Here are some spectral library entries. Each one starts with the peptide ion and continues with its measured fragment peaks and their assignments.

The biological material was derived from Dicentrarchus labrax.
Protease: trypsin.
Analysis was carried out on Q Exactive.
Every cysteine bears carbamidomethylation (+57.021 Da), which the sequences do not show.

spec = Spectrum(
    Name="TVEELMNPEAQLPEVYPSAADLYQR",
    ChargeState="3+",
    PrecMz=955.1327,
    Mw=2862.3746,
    moz=[196.7699,199.1077,201.1234,227.1025,238.1182,252.1342,283.3512,298.1400,326.1536,326.1702,372.1767,426.1986,427.1947,442.7455,459.2086,460.3449,489.2349,510.7598,539.2827,554.2829,572.2917,579.3261,585.0137,592.2902,628.6255,694.3511,737.3763,765.3881,817.3746,911.3549,923.4611,1020.5118,1183.5756,1184.5839,1266.4690,1282.6481,1508.7424,1746.8281,2124.1289,2701.2910],
    rel=[10.1,15.5,10.9,45.3,7.2,7.5,6.1,12.0,5.8,28.6,6.2,13.5,6.5,7.8,7.6,5.9,7.8,13.6,6.1,6.5,8.4,23.1,6.1,11.8,5.7,14.1,6.4,12.0,10.6,7.0,14.4,100.0,17.2,21.8,6.2,6.9,54.3,6.7,6.7,6.7],
    label=["","int. PE-CO","b2","int. PE","","","","int. PEA","","int. PEV","int. EEL","int. PEAQ","","","b4","","int. PEVY","y9 2+","int. PEAQL","b5-H2O","b5","y4","","y10 2+","","y5","","y6","b7","","y8","y9","y10","y10 13C","","y11","y13","","",""]
)
Confidence: confident

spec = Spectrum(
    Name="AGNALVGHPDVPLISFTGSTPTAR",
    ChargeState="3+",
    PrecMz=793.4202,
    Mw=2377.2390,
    moz=[175.1189,183.1491,201.1232,207.1128,211.1440,243.1088,249.1233,314.1459,324.2281,382.2080,393.2492,427.2299,444.2565,506.2354,545.3040,564.7933,605.3040,621.3367,632.3360,689.3573,692.3834,720.3785,772.3921,790.4047,815.4387,932.4570,937.4736,1003.5312,1006.4936,1024.5055,1031.5262,1127.4873,1137.5900,1213.6653,1241.6643,1340.5973,1354.7473,1411.6322,1423.7693,1441.7811],
    rel=[10.2,13.3,9.7,12.9,21.7,10.0,5.8,11.4,5.6,8.3,9.5,18.0,31.7,10.7,12.8,11.0,6.5,6.2,23.0,100.0,9.2,26.4,5.6,89.4,6.0,13.2,33.3,11.0,15.6,68.7,60.6,9.6,14.8,5.5,49.5,10.2,11.3,8.7,11.3,5.6],
    label=["y1","int. PL-CO","int. IS","","int. PL","b3","int. FT","b4","int. PLI","","","b5","y4","","y5","b12 2+","","b13 2+","y6","y7","a8","b8","y8-H2O","y8","","b10","y9","a11","y10-H2O","y10","b11","","y11","a13","b13","","b14","","b15-H2O","b15"]
)
Confidence: confident